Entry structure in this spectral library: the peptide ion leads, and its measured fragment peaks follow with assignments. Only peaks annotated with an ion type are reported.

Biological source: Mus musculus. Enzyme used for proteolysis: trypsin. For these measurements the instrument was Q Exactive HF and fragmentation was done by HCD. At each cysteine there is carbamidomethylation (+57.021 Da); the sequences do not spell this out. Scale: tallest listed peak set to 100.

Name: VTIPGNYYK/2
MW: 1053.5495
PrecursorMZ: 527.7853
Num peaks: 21
127.087 6 PG-CO internal
129.103 47 y1-H2O
130.086 18 y1-NH3
136.076 58 immonium Y
147.113 25 y1
155.082 19 PG internal
173.129 38 a2
183.113 48 b2-H2O
201.124 36 b2
269.125 68 PGN internal
296.198 9 b3-H2O
310.176 18 y2
335.135 8 GNY internal
371.182 6 y6^2+
432.188 36 PGNY internal
473.240 13 y3
587.283 8 y4
595.251 11 PGNYY internal
644.305 22 y5
741.358 100 y6
854.441 8 y7
Match confidence: 0.99

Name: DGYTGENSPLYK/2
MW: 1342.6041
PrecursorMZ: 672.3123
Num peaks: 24
129.103 18 y1-H2O
130.087 7 y1-NH3
136.076 100 immonium Y
145.061 3 a2
147.113 12 y1
159.077 3 TG internal
173.056 5 b2
183.150 5 PL-CO internal
211.144 6 PL internal
237.124 6 YT-CO internal
265.118 4 YT internal
292.166 3 y2-H2O
308.124 6 a3
310.177 15 y2
336.119 4 b3
374.209 3 PLY internal
419.157 3 b4-H2O
437.168 3 b4
520.314 27 y4
607.346 8 y5
721.390 9 y6
850.431 3 y7
907.454 19 y8
1008.501 15 y9
Match confidence: 0.99

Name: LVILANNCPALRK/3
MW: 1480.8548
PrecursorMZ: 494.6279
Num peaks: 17
129.103 29 y1-H2O
130.086 12 y1-NH3
147.113 12 y1
185.165 100 a2
213.160 46 b2
303.214 8 y2
326.244 7 b3
522.276 8 y9^2+
578.818 6 y10^2+
584.389 67 y5
744.420 20 y6
858.464 18 y7
955.481 7 y8-NH3
972.506 21 y8
1026.517 7 y9-NH3
1043.543 30 y9
1156.629 6 y10
Match confidence: 0.99

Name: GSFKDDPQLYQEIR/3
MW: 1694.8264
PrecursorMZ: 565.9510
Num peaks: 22
120.081 54 immonium F
136.076 100 immonium Y
158.093 18 y1-NH3
175.119 76 y1
215.139 25 EI-CO internal
226.119 49 PQ internal
243.134 12 EI internal
244.129 12 KD internal
271.177 14 y2-NH3
276.171 14 FK internal
288.203 72 y2
292.129 13 b3
359.156 14 KDD internal
417.246 26 y3
506.226 15 FKDD internal
528.278 20 y4-NH3
545.305 54 y4
632.269 15 b6-H2O
650.280 74 b6
708.370 87 y5
821.453 48 y6
875.392 28 b8
Match confidence: 0.99

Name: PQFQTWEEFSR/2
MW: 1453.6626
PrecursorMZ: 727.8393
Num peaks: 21
120.081 36 immonium F
159.092 7 immonium W
175.119 25 y1
198.124 28 a2
226.119 100 b2
245.125 7 y2-NH3
262.151 7 y2
276.134 11 QF internal
373.187 13 b3
409.219 16 y3
538.263 21 y4
667.307 19 y5
853.387 21 y6
954.433 38 y7
1064.480 7 y8-H2O
1065.465 14 y8-NH3
1082.492 26 y8
1229.559 72 y9
1340.594 10 y10-NH3
1357.618 7 y10
1358.615 8 y10 iso1
Match confidence: 0.99